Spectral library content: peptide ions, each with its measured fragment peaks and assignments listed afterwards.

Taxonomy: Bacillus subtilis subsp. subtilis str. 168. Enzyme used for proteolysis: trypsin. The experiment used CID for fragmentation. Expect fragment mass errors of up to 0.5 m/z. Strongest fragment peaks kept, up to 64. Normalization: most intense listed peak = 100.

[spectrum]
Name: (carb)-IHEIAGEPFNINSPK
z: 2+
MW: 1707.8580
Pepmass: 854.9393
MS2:
> (916.5 m/z, 100) y_8
> (1102.6 m/z, 89) y_10
> (833.3 m/z, 84)
> (1173.6 m/z, 65) y_11
> (776.8 m/z, 57) y_14^2+
> (793.4 m/z, 49) b_7
> (536.3 m/z, 39) b_4
> (607.3 m/z, 34) b_5
> (834.0 m/z, 32)
> (837.6 m/z, 28)
> (423.2 m/z, 24) b_3
> (1286.7 m/z, 21) y_12
> (824.6 m/z, 20)
> (811.6 m/z, 19)
> (1045.6 m/z, 19) y_9
> (716.5 m/z, 14)
> (836.6 m/z, 14)
> (777.5 m/z, 14)
> (1415.8 m/z, 13) y_13
> (840.1 m/z, 12)
> (1174.7 m/z, 11) y_11 iso1
> (948.6 m/z, 11)
> (917.5 m/z, 10) y_8 iso1
> (812.5 m/z, 10)
> (294.1 m/z, 10) b_2
> (1019.8 m/z, 10)
> (1103.5 m/z, 9) y_10 iso1
> (664.3 m/z, 9) b_6
> (750.4 m/z, 9)
> (1148.6 m/z, 9)
> (1465.8 m/z, 9) b_13
> (564.4 m/z, 9)
> (760.7 m/z, 9)
> (380.2 m/z, 8)
> (768.0 m/z, 7) y_14-18^2+
> (829.3 m/z, 7)
> (608.3 m/z, 7) b_5 iso1
> (672.4 m/z, 7) y_6
> (819.8 m/z, 7)
> (861.5 m/z, 6)
> (775.7 m/z, 6)
> (794.5 m/z, 6) b_7 iso1
> (949.4 m/z, 6)
> (537.2 m/z, 6) b_4 iso1
> (810.7 m/z, 6)
> (759.5 m/z, 6)
> (772.7 m/z, 6)
> (802.5 m/z, 6) y_7-17
> (792.8 m/z, 6)
> (705.5 m/z, 6)
> (765.5 m/z, 5) a_7
> (1378.8 m/z, 5) b_12
> (928.9 m/z, 5)
> (1084.6 m/z, 5) y_10-18
> (773.5 m/z, 5)
> (803.6 m/z, 5)
> (647.4 m/z, 5)
> (740.4 m/z, 5)
> (480.3 m/z, 5)
> (801.7 m/z, 5)
> (844.3 m/z, 5)
> (749.7 m/z, 5)
> (665.4 m/z, 5) b_6 iso1
> (1085.7 m/z, 4) y_10-18 iso1
Assignment confidence: high, 85%